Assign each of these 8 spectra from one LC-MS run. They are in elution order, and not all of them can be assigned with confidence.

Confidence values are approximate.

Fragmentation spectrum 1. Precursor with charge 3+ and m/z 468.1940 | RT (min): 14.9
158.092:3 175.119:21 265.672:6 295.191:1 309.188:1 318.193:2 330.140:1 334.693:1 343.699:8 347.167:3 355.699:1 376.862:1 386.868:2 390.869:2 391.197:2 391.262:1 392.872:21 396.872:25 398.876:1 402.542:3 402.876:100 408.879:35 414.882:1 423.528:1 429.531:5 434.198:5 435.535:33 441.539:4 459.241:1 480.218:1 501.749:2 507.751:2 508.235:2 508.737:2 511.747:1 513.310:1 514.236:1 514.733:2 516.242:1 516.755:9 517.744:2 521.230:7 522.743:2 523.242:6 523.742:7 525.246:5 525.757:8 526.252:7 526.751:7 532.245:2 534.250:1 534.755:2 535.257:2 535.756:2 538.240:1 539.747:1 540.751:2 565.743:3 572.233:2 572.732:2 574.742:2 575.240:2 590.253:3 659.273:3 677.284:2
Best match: [+304.2071]-S[+79.9663]RSS[+79.9663]SSGDR
Estimated probability: 0.85
Also possible: [+304.2071]-S[+79.9663]RS[+79.9663]SSSGDR 0.10
Matched peaks (first sequence):
158.092 → y1-NH3+
175.119 → y1+
265.672 → b2-H3PO4++
309.188 → b3-H3PO4++
330.140 → y3-NH3+
347.167 → y3+
434.198 → y4+
435.535 → prec-H3PO4+++
508.235 → b7-H3PO4++
508.737 → b7-H3PO4++ isotope
521.230 → y5+
565.743 → b8-H3PO4++
590.253 → y6-H3PO4+
677.284 → y7-H3PO4+

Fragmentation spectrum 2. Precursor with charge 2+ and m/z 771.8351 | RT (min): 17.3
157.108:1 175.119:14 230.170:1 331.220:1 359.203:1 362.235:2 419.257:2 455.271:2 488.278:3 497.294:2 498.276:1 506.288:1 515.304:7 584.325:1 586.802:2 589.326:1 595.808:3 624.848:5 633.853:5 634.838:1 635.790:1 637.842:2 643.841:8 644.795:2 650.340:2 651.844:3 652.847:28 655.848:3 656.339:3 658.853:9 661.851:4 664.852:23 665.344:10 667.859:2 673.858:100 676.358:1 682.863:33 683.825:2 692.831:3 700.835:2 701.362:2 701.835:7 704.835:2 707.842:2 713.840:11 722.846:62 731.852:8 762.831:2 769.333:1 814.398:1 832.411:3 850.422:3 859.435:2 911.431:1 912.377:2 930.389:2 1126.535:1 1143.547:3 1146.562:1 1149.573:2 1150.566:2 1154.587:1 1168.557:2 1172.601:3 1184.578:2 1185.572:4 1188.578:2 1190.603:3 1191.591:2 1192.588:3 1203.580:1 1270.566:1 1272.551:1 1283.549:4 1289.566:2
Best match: [+304.2071]-GGS[+79.9663]TSSS[+79.9663]PSRR
Estimated probability: 0.40
Also possible: [+304.2071]-GGSTS[+79.9663]SS[+79.9663]PSRR 0.25; [+304.2071]-GGST[+79.9663]SSS[+79.9663]PSRR 0.20; [+304.2071]-GGSTSS[+79.9663]S[+79.9663]PSRR 0.05
Matched peaks (first sequence):
157.108 → y1-H2O+
175.119 → y1+
331.220 → y2+
362.235 → b1+
419.257 → b2+
488.278 → b3-H3PO4+
497.294 → y4-H2O+
498.276 → y4-NH3+
515.304 → y4+
584.325 → y5-H3PO4+
589.326 → b4-H3PO4+
635.790 → b10-H3PO4++
676.358 → b5-H3PO4+
722.846 → prec-H3PO4++
762.831 → prec-H2O++
769.333 → y6+
859.435 → y8-H3PO4+
930.389 → b7-H3PO4+
1270.566 → b10-H3PO4+

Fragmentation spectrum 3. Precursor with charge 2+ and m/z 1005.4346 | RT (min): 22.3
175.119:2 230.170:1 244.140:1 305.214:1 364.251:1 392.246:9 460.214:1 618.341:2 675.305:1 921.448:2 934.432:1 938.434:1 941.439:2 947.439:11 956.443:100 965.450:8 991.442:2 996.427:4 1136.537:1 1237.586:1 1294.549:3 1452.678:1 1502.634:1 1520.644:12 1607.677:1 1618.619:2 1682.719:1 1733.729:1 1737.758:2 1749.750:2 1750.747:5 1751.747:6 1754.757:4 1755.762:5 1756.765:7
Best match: [+304.2071]-SPESSESQTSQSES[+79.9663]R
Estimated probability: 0.90
Also possible: [+304.2071]-SPESSESQTSQS[+79.9663]ESR 0.10
Matched peaks (first sequence):
175.119 → y1+
244.140 → y2-H3PO4+
305.214 → intact tag
364.251 → a1+
392.246 → b1+
460.214 → y4-H3PO4+
618.341 → b3+
675.305 → y6-H3PO4+
921.448 → b6+
956.443 → prec-H3PO4++
991.442 → y9-H3PO4+
996.427 → prec-H2O++
1136.537 → b8+
1237.586 → b9+
1294.549 → y12-H3PO4+
1452.678 → b11+
1520.644 → y14-H3PO4+
1618.619 → y14+
1737.758 → b14-H3PO4+

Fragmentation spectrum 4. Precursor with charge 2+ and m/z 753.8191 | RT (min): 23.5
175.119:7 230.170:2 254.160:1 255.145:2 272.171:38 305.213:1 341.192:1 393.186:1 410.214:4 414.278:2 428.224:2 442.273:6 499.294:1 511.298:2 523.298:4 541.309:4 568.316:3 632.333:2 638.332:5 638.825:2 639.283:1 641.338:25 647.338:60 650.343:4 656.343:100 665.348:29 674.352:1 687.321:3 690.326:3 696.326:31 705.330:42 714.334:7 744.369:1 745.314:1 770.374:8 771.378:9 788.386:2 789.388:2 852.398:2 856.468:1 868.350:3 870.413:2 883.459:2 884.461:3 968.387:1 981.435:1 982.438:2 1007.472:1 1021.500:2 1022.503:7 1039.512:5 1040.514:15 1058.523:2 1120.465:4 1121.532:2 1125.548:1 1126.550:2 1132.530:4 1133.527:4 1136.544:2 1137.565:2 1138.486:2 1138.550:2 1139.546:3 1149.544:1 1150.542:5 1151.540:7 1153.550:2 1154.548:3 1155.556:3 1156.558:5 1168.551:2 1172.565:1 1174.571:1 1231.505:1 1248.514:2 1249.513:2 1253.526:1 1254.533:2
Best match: [+304.2071]-HGS[+79.9663]SDISS[+79.9663]PR
Estimated probability: 0.65
Also possible: [+304.2071]-HGSS[+79.9663]DISS[+79.9663]PR 0.30
Matched peaks (first sequence):
175.119 → y1+
254.160 → y2-H2O+
255.145 → y2-NH3+
272.171 → y2+
305.213 → intact tag
341.192 → y3-H3PO4+
414.278 → a1+
428.224 → y4-H3PO4+
442.273 → b1+
499.294 → b2+
541.309 → y5-H3PO4+
568.316 → b3-H3PO4+
639.283 → y5+
770.374 → b5-H3PO4+
868.350 → b5+
883.459 → b6-H3PO4+
981.435 → b6+

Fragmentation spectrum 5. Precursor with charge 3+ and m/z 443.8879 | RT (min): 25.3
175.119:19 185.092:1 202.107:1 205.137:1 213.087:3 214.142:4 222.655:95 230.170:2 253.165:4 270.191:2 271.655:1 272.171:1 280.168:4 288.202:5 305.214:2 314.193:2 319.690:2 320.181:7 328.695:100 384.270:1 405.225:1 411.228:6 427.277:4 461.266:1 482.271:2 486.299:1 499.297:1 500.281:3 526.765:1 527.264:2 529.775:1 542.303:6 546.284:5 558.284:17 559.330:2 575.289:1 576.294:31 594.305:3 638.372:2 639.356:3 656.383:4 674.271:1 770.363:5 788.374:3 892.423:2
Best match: [+304.2071]-S[+79.9663]SDPDLRR
Estimated probability: 0.55
Also possible: [+304.2071]-SS[+79.9663]DPDLRR 0.40
Matched peaks (first sequence):
175.119 → y1+
185.092 → internal-DP-CO
213.087 → internal-DP
214.142 → y3-NH3++
222.655 → y3++
270.191 → internal-LR
271.655 → y4-NH3++
280.168 → y4++
305.214 → intact tag
314.193 → y2-NH3+
319.690 → y5-H2O++
320.181 → y5-NH3++
328.695 → y5++
411.228 → prec-H3PO4+++
427.277 → y3-NH3+
461.266 → b2-H3PO4+
482.271 → internal-PDLR
542.303 → y4-NH3+
559.330 → y4+
576.294 → b3-H3PO4+
638.372 → y5-H2O+
639.356 → y5-NH3+
656.383 → y5+
674.271 → b3+
788.374 → b5-H3PO4+

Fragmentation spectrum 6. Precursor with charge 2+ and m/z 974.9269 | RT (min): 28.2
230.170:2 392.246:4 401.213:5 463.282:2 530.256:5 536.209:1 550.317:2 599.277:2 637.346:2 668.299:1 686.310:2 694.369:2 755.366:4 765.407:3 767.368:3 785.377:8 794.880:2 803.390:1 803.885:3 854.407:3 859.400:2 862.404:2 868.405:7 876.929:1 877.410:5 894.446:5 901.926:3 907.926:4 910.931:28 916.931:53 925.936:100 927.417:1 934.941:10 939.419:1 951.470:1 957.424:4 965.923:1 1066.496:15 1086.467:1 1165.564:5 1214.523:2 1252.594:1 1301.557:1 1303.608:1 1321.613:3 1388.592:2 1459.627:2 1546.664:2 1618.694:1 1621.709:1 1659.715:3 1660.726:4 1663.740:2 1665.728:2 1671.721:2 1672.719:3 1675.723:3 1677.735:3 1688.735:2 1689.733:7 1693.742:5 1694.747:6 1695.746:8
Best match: [+304.2071]-SASSGAEGDVSS[+79.9663]EREP
Estimated probability: 0.98
Matched peaks:
392.246 → b1+
401.213 → y3+
463.282 → b2+
530.256 → y4+
550.317 → b3+
599.277 → y5-H3PO4+
637.346 → b4+
686.310 → y6-H3PO4+
694.369 → b5+
765.407 → b6+
785.377 → y7-H3PO4+
803.885 → b14-H3PO4++
868.405 → b15-H3PO4++
894.446 → b7+
925.936 → prec-H3PO4++
951.470 → b8+
957.424 → y9-H3PO4+
965.923 → prec-H2O++
1066.496 → b9+
1086.467 → y10-H3PO4+
1165.564 → b10+
1214.523 → y12-H3PO4+
1252.594 → b11+
1301.557 → y13-H3PO4+
1321.613 → b12-H3PO4+
1388.592 → y14-H3PO4+
1459.627 → y15-H3PO4+

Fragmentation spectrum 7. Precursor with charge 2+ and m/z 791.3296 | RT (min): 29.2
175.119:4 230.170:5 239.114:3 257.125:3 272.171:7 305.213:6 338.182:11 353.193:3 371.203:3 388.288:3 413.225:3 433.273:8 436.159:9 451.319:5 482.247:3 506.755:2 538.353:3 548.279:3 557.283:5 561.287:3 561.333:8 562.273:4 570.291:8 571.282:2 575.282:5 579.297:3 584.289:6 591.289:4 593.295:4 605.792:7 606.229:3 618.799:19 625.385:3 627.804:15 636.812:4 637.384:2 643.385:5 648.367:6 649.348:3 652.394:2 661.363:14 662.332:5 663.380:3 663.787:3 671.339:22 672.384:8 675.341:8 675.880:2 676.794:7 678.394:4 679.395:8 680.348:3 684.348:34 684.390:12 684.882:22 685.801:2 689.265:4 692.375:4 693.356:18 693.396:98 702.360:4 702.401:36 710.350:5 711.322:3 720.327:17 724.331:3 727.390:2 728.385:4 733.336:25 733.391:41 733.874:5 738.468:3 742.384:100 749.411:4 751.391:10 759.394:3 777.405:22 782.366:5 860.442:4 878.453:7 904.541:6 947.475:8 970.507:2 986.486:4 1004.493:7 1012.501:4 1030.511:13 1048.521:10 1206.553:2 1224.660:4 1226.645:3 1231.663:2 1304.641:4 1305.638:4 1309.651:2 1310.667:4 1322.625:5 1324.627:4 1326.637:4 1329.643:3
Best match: [+304.2071]-QQSETS[+79.9663]THS[+79.9663]I
Estimated probability: 0.75
Also possible: [+304.2071]-QQSETST[+79.9663]HS[+79.9663]I 0.15
Matched peaks (first sequence):
305.213 → intact tag
338.182 → y3-H3PO4+
433.273 → b1+
436.159 → y3+
561.333 → b2+
593.295 → b8-H3PO4++
606.229 → y5-H3PO4+
648.367 → b3+
676.794 → b9-H3PO4++
749.411 → a4+
759.394 → b4-H2O+
777.405 → b4+
860.442 → b5-H2O+
878.453 → b5+
947.475 → b6-H3PO4+
1048.521 → b7-H3PO4+

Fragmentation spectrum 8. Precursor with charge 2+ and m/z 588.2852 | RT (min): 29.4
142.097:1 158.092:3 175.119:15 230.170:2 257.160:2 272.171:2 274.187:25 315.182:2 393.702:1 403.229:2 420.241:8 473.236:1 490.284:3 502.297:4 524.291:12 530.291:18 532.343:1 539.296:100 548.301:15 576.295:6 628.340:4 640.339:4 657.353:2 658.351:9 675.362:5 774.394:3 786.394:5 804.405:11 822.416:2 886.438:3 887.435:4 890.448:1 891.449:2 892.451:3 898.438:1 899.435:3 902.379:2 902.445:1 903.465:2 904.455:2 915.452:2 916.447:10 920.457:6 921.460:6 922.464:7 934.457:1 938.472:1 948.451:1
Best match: [+304.2071]-DSS[+79.9663]VEVR
Estimated probability: 0.60
Also possible: [+304.2071]-DS[+79.9663]SVEVR 0.40
Matched peaks (first sequence):
158.092 → y1-NH3+
175.119 → y1+
257.160 → y2-NH3+
274.187 → y2+
403.229 → y3+
420.241 → b1+
502.297 → y4+
539.296 → prec-H3PO4++
576.295 → b3-H3PO4+
658.351 → y6-H3PO4+
675.362 → b4-H3PO4+
804.405 → b5-H3PO4+
902.379 → b5+
903.465 → b6-H3PO4+

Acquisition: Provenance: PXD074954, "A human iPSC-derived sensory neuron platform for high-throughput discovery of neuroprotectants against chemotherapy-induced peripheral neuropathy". Sample organism: Homo sapiens. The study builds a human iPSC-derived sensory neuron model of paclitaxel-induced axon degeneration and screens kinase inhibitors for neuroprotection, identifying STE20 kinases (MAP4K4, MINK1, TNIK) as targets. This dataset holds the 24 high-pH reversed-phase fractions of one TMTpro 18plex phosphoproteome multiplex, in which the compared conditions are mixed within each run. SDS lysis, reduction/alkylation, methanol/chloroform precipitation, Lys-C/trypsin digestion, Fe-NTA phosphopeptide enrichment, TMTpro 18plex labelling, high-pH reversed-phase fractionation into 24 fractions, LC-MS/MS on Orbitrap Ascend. The sample: run type: fraction series; extract: Fe-NTA phosphopeptide enrichment; fraction: 17. Protein digestion was performed with trypsin. Tandem mass spectra were obtained on Orbitrap Ascend by means of HCD fragmentation.